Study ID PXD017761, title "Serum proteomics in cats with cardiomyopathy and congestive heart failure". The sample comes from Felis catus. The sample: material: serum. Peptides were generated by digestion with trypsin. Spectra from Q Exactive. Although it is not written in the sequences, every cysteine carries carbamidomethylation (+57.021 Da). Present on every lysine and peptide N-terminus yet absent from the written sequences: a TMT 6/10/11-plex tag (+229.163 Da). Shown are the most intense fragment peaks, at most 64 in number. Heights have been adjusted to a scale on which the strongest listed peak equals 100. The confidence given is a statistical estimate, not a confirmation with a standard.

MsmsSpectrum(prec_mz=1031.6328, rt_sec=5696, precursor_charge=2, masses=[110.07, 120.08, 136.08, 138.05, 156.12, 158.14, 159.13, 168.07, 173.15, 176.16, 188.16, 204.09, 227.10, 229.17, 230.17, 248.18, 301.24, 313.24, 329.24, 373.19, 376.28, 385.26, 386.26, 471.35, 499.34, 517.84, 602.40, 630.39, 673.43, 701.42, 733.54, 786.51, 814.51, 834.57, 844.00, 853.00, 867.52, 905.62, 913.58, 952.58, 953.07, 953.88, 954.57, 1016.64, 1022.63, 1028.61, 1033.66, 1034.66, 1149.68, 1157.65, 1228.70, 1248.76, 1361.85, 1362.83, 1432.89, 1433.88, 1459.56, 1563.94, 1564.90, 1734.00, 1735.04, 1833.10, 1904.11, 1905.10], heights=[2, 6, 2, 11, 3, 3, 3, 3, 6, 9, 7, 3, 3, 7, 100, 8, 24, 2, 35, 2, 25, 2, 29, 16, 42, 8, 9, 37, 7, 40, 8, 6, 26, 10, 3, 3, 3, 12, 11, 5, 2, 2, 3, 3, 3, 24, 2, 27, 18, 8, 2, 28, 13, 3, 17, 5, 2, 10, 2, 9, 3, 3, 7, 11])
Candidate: VGLMAIVDEATKK
Certainty: firm, 99%
Runners-up: none in contention
Modified residues: only the fixed ones; Chemical formula: C84[13C]12H167N18[15N]3O25S; Monoisotopic mass: 2061.2476 Da; Intensity explained: 81%; Backbone bonds with an ion: 12 of 12; Protein's organism: Felis catus; Residues whose order the peaks leave open: none
Fragment matches: {"230.17": "tag ion", "301.24": "a1", "329.24": "b1", "373.19": "internal GLMA", "376.28": "y1", "386.26": "b2", "471.35": "a3", "499.34": "b3", "602.40": "a4", "630.39": "b4", "673.43": "a5", "701.42": "b5", "733.54": "y2", "786.51": "a6", "814.51": "b6", "834.57": "y3", "844.00": "b12²⁺", "867.52": "y12²⁺", "905.62": "y4", "913.58": "b7", "1016.64": "y5-H2O", "1022.63": "prec-H2O²⁺", "1028.61": "b8", "1034.66": "y5", "1149.68": "y6", "1157.65": "b9", "1228.70": "b10", "1248.76": "y7", "1361.85": "y8", "1432.89": "y9", "1563.94": "y10", "1734.00": "y12"}